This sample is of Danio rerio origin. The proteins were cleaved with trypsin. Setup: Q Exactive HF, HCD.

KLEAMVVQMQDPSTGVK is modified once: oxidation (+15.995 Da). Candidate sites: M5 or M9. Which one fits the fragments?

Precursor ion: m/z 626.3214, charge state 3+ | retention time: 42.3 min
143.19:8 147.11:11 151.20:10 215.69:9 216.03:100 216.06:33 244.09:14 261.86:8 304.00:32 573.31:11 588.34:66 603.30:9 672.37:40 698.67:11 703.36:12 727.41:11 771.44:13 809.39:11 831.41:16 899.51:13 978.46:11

On the basis of b6 at 672.37, b7 at 771.44 and b8 at 899.51, the site that fits is M9, not M5. The modification resides on M9; written in full, KLEAMVVQM(ox)QDPSTGVK.

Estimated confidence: 0.99
Peak assignments: y6 (588.34) | b6 (672.37) | y8 (831.41) | internal-QD (244.09) | b8 (899.51) | b7 (771.44) | y7 (703.36) | b5 (573.31) | y15-H2O^2 (809.39) | y1 (147.11) | y9 (978.46) | y11^2 (603.30)